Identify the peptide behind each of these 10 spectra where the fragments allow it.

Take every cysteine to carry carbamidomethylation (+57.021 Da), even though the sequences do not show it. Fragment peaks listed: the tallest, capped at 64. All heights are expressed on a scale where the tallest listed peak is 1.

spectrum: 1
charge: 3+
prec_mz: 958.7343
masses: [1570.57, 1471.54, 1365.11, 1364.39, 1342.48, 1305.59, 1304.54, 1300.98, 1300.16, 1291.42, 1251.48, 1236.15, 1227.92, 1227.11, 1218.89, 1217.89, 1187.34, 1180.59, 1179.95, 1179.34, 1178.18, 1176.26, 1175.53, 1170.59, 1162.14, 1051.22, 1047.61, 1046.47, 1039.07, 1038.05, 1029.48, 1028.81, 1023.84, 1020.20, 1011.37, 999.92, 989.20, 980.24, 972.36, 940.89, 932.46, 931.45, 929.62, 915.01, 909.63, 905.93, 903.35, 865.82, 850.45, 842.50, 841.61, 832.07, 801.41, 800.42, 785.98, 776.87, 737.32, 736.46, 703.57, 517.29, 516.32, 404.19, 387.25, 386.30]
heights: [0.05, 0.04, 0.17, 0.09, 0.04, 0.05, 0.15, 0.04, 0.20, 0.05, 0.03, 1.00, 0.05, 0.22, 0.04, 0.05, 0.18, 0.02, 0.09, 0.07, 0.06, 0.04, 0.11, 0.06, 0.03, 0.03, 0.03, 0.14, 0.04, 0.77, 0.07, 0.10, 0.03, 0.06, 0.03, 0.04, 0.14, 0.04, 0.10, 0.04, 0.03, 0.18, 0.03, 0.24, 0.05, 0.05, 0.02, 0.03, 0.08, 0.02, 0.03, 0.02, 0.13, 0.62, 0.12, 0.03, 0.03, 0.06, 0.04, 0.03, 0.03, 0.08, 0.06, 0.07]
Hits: {"KNSSVEEET[Phospho]EEEVEEDMPWIQEK": 0.95}
Molecular formula: C117H181N28O52PS | Calculated monoisotopic mass: 2873.1838 Da | Precursor mass error: -0.9 ppm
Peaks accounted for:
ion	m/z
b20++	1236.15
b17++	1038.05
y6	800.42
b15++	915.01
b20-H2O++	1227.11
b21++	1300.16
b20-H3PO4++	1187.34
y7	931.45
y10	1304.54
y8	1046.47
b17-H3PO4++	989.20
b13++	785.98
y9	1175.53
b17-H2O++	1028.81
b16++	972.36
b22++ or y22-H2O++	1364.39
y3	404.19
b14++	850.45
b19++	1179.34
b12++	736.46
b15-H2O++	905.93
y10 isotope	1305.59
b13	1570.57
b12	1471.54
b11	1342.48
b13-H2O++	776.87
b21-H3PO4++	1251.48
y7 isotope	932.46
y4	517.29
b5	516.32
b15-H3PO4++	865.82
y8 isotope	1047.61
b8	903.35

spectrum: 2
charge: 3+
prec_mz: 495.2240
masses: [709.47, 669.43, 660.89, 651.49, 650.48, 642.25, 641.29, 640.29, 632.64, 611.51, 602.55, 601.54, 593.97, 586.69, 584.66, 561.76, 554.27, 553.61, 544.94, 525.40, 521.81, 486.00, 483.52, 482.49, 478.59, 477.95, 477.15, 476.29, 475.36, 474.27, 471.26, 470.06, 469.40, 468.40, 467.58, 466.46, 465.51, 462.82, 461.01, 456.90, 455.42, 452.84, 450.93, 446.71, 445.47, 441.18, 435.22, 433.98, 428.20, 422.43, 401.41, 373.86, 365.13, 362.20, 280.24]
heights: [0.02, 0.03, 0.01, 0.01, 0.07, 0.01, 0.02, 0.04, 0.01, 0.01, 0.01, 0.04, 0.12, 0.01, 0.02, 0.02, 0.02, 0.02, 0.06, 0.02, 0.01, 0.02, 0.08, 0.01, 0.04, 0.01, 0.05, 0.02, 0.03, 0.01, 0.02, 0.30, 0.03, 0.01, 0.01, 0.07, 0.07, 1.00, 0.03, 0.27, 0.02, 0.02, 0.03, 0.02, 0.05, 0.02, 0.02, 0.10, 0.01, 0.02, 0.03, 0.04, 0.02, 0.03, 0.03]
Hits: {"SPLHKNS[Phospho]YDGTGK": 0.98}
Molecular formula: C60H95N18O24P | Calculated monoisotopic mass: 1482.6504 Da | Precursor mass error: -0.2 ppm
Peaks accounted for:
ion	m/z
parent-H3PO4+++	462.82
y10++	593.97
y11+++	433.98
y10-H3PO4++	544.94
y5	477.15
b7-H3PO4++	373.86
y6	640.29
y4	362.20
b12++	669.43
b9++	561.76
y9++	525.40

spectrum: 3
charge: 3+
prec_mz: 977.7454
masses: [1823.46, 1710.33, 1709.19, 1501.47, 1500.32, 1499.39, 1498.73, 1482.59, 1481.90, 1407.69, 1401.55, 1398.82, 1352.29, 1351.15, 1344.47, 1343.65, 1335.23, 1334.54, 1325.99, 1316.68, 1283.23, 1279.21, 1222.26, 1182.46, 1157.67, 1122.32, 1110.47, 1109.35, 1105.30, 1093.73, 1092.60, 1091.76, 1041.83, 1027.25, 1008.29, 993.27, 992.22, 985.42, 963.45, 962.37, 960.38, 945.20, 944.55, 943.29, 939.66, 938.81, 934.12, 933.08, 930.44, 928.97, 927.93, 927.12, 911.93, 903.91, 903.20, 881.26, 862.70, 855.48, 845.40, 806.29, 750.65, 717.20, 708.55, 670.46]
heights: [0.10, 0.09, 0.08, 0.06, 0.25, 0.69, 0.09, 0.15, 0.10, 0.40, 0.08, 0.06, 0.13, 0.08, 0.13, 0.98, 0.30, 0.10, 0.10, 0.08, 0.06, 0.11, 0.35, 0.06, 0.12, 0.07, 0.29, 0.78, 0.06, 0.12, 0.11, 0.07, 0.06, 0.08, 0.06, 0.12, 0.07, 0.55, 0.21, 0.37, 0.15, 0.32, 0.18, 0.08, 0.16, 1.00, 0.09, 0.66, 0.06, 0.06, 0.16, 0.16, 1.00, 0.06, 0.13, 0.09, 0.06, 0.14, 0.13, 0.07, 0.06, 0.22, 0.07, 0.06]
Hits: {"QGYS[Phospho]FSEQDDDFPLIFDTQENEKV": 0.35, "QGYSFS[Phospho]EQDDDFPLIFDTQENEKV": 0.30, "QGY[Phospho]SFSEQDDDFPLIFDTQENEKV": 0.25}
The site of the modification is ambiguous.
Peaks accounted for (top candidate):
ion	m/z
b15++	911.93
b22++	1343.65
y9	1109.35
b12	1499.39
b16++	985.42
b23++	1407.69
y8	962.37
b20++	1222.26
parent-H3PO4+++	945.20
b11-NH3	1335.23
y9 isotope	1110.47
b12 isotope	1500.32
y12++	717.20
y8 isotope	963.45
b14++	855.48
b15-H2O++ or b15-NH3++	903.20
b11	1352.29
b18++	1093.73
b19++	1157.67
b21++	1279.21
b22-H2O++	1334.54
y17++	1027.25
b9	1122.32
b14-H3PO4++	806.29
b15-H3PO4++	862.70
b9-NH3	1105.30
b12++	750.65

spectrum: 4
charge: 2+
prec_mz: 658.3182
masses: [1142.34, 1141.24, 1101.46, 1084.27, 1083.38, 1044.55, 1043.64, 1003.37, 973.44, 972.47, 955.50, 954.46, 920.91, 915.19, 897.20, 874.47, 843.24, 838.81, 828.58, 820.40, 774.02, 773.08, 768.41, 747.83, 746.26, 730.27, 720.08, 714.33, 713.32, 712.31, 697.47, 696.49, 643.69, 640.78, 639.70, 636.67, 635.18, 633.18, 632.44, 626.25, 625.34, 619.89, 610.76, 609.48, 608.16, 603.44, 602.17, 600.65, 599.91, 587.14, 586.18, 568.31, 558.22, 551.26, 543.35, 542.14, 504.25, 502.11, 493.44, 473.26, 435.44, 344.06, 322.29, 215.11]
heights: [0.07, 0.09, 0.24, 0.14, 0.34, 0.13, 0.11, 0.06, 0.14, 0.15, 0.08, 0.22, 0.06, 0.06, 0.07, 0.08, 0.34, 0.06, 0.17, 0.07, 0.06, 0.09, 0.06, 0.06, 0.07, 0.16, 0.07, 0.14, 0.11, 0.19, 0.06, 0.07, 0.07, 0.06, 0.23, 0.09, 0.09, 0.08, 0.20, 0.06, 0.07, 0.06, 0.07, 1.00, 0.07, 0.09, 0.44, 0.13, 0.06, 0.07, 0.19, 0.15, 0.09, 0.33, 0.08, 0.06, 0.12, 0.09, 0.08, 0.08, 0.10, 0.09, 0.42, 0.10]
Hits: {"TLEELQS[Phospho]LFR": 0.99}
Molecular formula: C55H91N14O21P | Calculated monoisotopic mass: 1314.6221 Da | Precursor mass error: -0.2 ppm
Peaks accounted for:
ion	m/z
parent-H3PO4++	609.48
y4	602.17
y2	322.29
y6	843.24
y8++	551.26
y8	1101.46
y7-H2O	954.46
y5-H3PO4	632.44
y5-H2O	712.31
b5	586.18
y5	730.27
y7	972.47
b5-H2O	568.31
b6	714.33
y4-H3PO4	504.25
b9-H3PO4	1043.64
y5-H2O isotope	713.32
b2	215.11
y3	435.44
b3	344.06
y7-H2O isotope	955.50
b4	473.26
y7-H3PO4	874.47
b6-H2O	696.49
b5 isotope	587.14
y8-H3PO4	1003.37

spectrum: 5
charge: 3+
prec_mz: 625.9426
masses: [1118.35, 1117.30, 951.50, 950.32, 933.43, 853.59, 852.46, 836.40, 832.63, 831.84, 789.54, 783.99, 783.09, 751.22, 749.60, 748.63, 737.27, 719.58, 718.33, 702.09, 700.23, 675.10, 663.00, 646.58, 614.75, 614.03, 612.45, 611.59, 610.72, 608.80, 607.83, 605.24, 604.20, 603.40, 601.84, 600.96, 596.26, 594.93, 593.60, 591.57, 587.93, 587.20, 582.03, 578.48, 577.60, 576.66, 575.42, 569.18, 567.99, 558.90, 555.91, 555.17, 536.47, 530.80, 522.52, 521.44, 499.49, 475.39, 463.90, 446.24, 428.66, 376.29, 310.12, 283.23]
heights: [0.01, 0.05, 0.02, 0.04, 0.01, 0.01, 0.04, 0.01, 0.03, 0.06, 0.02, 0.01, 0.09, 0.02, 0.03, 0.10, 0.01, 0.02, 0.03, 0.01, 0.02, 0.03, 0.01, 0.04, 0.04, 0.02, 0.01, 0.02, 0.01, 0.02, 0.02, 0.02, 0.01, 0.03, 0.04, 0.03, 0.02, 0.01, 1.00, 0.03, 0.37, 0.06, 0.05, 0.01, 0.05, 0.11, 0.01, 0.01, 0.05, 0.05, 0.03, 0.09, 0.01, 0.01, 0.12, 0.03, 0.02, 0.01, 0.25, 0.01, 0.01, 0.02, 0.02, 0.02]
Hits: {"NVS[Phospho]GFHLDAHDQVSGGR": 0.99}
Molecular formula: C75H115N26O29P | Calculated monoisotopic mass: 1874.8061 Da | Precursor mass error: -0.1 ppm
Peaks accounted for:
ion	m/z
parent-H3PO4+++	593.60
y16+++	587.93
y9++	463.90
y15-H3PO4+++	522.52
y14++	748.63
y15+++	555.17
y15-H3PO4++	783.09
y15++	831.84
b8	950.32
b8-H3PO4	852.46
y12++	646.58
y7	718.33
y6	603.40
y10++	521.44
y4	376.29
b8 isotope	951.50
b8-H3PO4 isotope	853.59
y6 isotope	604.20

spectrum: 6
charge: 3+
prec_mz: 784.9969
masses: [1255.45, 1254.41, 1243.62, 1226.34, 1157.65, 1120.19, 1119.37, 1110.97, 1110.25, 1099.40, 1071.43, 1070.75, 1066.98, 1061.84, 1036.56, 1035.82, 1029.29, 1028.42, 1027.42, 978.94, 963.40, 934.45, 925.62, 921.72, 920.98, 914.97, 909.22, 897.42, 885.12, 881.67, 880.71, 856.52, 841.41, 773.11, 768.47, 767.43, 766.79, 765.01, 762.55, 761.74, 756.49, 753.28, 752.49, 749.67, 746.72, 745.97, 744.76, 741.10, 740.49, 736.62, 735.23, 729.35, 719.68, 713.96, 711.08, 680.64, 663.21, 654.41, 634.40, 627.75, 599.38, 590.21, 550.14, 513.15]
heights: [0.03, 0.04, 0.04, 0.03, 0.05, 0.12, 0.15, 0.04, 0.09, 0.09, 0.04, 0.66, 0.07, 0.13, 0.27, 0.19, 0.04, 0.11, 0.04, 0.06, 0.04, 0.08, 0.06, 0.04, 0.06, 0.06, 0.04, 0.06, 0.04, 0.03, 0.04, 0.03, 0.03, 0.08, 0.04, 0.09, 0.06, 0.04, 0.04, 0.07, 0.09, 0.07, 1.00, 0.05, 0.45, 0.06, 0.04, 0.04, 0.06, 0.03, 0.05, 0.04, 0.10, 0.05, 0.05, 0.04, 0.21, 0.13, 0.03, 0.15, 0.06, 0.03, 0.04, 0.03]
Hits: {"QGSGGVWGWLAGSPQEKDDDS[Phospho]P": 0.95}
Molecular formula: C98H142N27O39P | Calculated monoisotopic mass: 2351.9696 Da | Precursor mass error: -0.3 ppm
Peaks accounted for:
ion	m/z
parent-H3PO4+++	752.49
b21-H3PO4++	1070.75
y12++	663.21
b20++	1035.82
b21++	1119.37
y11++	627.75
b10	1028.42
y13++	719.68
b11 or y10-H3PO4	1099.40
y9	1110.25
y16++	934.45
b18++	920.98
b10 isotope	1029.29
b8	729.35
y11	1254.41
y18-H3PO4++	963.40
y7	885.12
y11 isotope	1255.45
y15++	841.41
y4	513.15

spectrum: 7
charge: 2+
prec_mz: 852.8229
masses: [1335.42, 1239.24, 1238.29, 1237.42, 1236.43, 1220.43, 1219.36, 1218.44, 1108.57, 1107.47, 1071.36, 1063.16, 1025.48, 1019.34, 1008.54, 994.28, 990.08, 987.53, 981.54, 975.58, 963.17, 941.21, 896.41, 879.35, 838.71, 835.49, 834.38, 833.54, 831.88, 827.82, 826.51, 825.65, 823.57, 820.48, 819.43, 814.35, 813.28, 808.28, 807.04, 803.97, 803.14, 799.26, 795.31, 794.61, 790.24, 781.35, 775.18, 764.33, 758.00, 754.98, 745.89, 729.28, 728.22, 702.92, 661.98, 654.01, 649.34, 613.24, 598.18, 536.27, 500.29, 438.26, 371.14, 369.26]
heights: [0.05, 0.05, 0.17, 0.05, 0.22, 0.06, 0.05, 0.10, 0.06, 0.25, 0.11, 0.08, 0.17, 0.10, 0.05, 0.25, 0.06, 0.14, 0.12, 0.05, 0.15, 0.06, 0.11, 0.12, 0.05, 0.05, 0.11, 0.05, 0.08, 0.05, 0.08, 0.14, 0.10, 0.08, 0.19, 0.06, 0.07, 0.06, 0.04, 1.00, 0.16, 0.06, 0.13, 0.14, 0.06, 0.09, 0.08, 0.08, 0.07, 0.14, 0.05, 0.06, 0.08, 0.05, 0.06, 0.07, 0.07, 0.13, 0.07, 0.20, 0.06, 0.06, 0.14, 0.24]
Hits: {"SDS[Phospho]VELDDDLS[Phospho]PPR": 0.50, "S[Phospho]DSVELDDDLS[Phospho]PPR": 0.50}
The site of the modification is ambiguous.
Peaks accounted for (top candidate):
ion	m/z
parent-H3PO4++	803.97
y9	1107.47
y8	994.28
y3	369.26
y10	1236.43
y4	536.27
b4-H3PO4	371.14
b6-H3PO4	613.24
y7	879.35
y8-H3PO4	896.41
b10-H3PO4	1071.36
y10-H2O	1218.44
y7-H3PO4	781.35
b7-H3PO4	728.22
y6	764.33
b5	598.18
y5	649.34
b5-H3PO4	500.29
y4-H3PO4	438.26
y9 isotope	1108.57
b8	941.21
b7-H2O	808.28
y12-H3PO4++	702.92
y10-H2O isotope	1219.36
y10 isotope	1237.42
b12-H3PO4	1335.42

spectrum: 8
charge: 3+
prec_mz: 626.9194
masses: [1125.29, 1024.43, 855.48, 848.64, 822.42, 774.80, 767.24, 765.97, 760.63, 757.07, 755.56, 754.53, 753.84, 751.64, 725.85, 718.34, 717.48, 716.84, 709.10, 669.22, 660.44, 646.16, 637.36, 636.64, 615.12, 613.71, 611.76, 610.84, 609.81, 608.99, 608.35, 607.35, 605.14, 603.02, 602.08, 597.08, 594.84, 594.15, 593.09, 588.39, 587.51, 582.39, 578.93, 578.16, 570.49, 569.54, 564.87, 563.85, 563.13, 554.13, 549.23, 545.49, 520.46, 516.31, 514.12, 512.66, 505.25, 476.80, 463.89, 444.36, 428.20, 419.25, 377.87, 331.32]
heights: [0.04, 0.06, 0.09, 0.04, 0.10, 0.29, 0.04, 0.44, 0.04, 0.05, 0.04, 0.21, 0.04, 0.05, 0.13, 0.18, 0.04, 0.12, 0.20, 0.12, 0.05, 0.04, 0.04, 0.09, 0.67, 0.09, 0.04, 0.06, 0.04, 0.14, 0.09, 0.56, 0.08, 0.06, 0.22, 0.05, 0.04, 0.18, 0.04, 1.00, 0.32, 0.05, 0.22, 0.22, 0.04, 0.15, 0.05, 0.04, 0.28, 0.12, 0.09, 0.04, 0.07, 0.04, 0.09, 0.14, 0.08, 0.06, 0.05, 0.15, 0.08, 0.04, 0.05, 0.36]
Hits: {"S[Phospho]EHADSDSDTFYIPSK": 0.65, "SEHADSDS[Phospho]DTFYIPSK": 0.20, "SEHADS[Phospho]DSDTFYIPSK": 0.15}
The site of the modification is ambiguous.
Peaks accounted for (top candidate):
ion	m/z
y5	607.35
b13-H2O++	765.97
y3	331.32
b13++ or b14-H3PO4++	774.80
b10++	563.13
y6	754.53
b12++	718.34
y4	444.36
b9++	512.66
b13-H3PO4++	725.85
b12-H3PO4++	669.22
b7	822.42
b11++	636.64
y7	855.48
y5 isotope	608.35
b4	505.25
b9	1024.43
y6++	377.87
b9-H3PO4++	463.89
y6 isotope	755.56

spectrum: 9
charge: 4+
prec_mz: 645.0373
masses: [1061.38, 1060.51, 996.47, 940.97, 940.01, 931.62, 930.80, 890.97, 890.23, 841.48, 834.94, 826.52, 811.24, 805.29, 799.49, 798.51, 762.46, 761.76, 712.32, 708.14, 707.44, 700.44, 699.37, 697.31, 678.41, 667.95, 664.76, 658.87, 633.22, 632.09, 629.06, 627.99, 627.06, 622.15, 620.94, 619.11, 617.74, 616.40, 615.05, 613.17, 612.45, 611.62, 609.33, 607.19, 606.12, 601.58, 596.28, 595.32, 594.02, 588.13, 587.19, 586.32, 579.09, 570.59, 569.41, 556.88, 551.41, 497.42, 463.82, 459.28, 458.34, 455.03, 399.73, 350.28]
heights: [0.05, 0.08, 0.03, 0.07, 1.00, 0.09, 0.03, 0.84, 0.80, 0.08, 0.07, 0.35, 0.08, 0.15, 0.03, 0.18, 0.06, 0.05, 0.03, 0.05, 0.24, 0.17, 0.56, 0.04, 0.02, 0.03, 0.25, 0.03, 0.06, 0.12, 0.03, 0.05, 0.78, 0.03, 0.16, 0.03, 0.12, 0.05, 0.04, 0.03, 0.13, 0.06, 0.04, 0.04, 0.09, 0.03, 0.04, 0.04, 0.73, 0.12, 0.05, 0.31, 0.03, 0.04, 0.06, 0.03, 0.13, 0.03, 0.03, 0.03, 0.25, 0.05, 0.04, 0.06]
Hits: {"SGS[Phospho]WAHDRDEGDEEQVLQPTIK": 0.55, "S[Phospho]GSWAHDRDEGDEEQVLQPTIK": 0.45}
The site of the modification is ambiguous.
Peaks accounted for (top candidate):
ion	m/z
b16++	940.01
b15++	890.23
b16+++	627.06
b15+++	594.02
y6	699.37
b14++	826.52
y5	586.32
y4	458.34
y7	798.51
y6 isotope	700.44
b14+++	551.41
b17-H3PO4+++	632.09
b21+++	811.24
b15-H3PO4++	841.48
y5 isotope	587.19
b13++	761.76
b12++	697.31
y7 isotope	799.49
y4 isotope	459.28

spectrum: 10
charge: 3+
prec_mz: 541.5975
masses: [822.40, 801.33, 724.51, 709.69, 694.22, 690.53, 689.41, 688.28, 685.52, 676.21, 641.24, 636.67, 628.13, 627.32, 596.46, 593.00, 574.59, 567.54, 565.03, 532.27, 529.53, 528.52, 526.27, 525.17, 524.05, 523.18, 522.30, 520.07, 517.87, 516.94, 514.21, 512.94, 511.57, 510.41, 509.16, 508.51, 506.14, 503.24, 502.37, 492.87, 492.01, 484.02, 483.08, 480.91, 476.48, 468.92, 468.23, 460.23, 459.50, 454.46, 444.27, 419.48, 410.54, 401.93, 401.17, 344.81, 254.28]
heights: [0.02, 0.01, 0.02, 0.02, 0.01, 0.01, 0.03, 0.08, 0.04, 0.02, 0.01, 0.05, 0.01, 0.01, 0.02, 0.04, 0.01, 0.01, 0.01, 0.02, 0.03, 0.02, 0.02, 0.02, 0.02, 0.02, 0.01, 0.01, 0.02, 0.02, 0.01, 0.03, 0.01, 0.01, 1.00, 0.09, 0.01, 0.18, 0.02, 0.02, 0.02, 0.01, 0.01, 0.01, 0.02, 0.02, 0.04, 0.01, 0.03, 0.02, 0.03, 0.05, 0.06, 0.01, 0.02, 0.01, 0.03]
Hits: {"RPDS[Phospho]ASKLPDSLEK": 0.90, "RPDSAS[Phospho]KLPDSLEK": 0.10}
The site of the modification is ambiguous.
Molecular formula: C65H112N19O27P | Calculated monoisotopic mass: 1621.7713 Da | Precursor mass error: -0.4 ppm
Peaks accounted for (top candidate):
ion	m/z
parent-H3PO4+++	509.16
y6	688.28
b8-H3PO4++	419.48
y6 isotope	689.41
b2	254.28
b9++	516.94
b7	822.40
b7-H3PO4	724.51

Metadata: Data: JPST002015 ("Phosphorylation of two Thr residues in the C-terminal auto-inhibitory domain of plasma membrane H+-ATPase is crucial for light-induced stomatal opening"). The sample is from Arabidopsis thaliana. The enzyme used for digestion was trypsin. Recorded on LTQ Orbitrap. MS2 resolution: low (0.5 m/z tolerance).